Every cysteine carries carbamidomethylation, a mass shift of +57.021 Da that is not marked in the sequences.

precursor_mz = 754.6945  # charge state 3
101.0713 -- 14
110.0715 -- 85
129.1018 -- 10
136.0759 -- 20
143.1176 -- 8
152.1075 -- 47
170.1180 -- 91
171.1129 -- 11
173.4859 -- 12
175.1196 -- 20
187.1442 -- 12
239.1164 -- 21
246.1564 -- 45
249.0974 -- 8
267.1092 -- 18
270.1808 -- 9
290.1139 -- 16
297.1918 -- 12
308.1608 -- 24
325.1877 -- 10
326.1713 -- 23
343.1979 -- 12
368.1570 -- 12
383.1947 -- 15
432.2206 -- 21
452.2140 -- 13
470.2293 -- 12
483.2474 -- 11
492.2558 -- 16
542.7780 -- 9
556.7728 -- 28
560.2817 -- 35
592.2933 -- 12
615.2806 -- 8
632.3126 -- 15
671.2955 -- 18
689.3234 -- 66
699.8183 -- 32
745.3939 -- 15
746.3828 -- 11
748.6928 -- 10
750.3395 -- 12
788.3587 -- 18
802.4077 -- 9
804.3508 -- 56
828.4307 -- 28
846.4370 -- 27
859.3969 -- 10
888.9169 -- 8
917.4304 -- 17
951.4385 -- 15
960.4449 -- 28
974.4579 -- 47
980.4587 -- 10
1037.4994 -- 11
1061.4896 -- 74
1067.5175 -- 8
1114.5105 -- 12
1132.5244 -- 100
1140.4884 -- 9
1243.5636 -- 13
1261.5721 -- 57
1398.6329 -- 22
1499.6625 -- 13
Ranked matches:
1. QK(+86.04)GSYLTHEASGLDEQGEAR	90%
Mods: hydroxyisobutyrylation on K2
Molecular formula: C94H148N28O37
Theoretical neutral mass: 2261.0560 Da
Precursor error: +2.5 ppm
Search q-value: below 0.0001
Observed mass: 2261.062 Da
Residues the ladder does not order: G3-L6, G17-E18
Annotation:
101.0713 -- 14 a1
110.0715 -- 85 immonium H
129.1018 -- 10 n/a
136.0759 -- 20 immonium Y
143.1176 -- 8 internal-GL-CO
152.1075 -- 47 n/a
170.1180 -- 91 n/a
171.1129 -- 11 internal-GL
173.4859 -- 12 n/a
175.1196 -- 20 y1
187.1442 -- 12 n/a
239.1164 -- 21 internal-TH
246.1564 -- 45 y2
249.0974 -- 8 internal-HE-H2O
267.1092 -- 18 internal-HE
270.1808 -- 9 n/a
290.1139 -- 16 n/a
297.1918 -- 12 n/a
308.1608 -- 24 n/a
325.1877 -- 10 b2-H2O
326.1713 -- 23 b2-NH3
343.1979 -- 12 b2
368.1570 -- 12 internal-THE
383.1947 -- 15 b3-NH3
432.2206 -- 21 y4
452.2140 -- 13 n/a
470.2293 -- 12 b4-NH3
483.2474 -- 11 n/a
492.2558 -- 16 b8-H2O^2+
542.7780 -- 9 n/a
556.7728 -- 28 b9-H2O^2+
560.2817 -- 35 y5
592.2933 -- 12 b10-H2O^2+
615.2806 -- 8 n/a
632.3126 -- 15 b5-H2O
671.2955 -- 18 n/a
689.3234 -- 66 y6
699.8183 -- 32 y13^2+
745.3939 -- 15 b6-H2O
746.3828 -- 11 b6-NH3
748.6928 -- 10 precursor-H2O^3+
750.3395 -- 12 y14^2+
788.3587 -- 18 n/a
802.4077 -- 9 n/a
804.3508 -- 56 y7
828.4307 -- 28 n/a
846.4370 -- 27 b7-H2O
859.3969 -- 10 n/a
888.9169 -- 8 n/a
917.4304 -- 17 y8
951.4385 -- 15 y18-H2O^2+
960.4449 -- 28 y18^2+
974.4579 -- 47 y9
980.4587 -- 10 n/a
1037.4994 -- 11 n/a
1061.4896 -- 74 y10
1067.5175 -- 8 y19^2+
1114.5105 -- 12 y11-H2O
1132.5244 -- 100 y11
1140.4884 -- 9 n/a
1243.5636 -- 13 y12-H2O
1261.5721 -- 57 y12
1398.6329 -- 22 y13
1499.6625 -- 13 y14

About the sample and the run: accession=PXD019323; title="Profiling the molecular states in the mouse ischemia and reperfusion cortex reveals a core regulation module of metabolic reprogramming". In terms of species, the sample is from Mus musculus. Proteins were proteolysed with trypsin. MS2 spectra: HCD, acquired on Q Exactive Plus.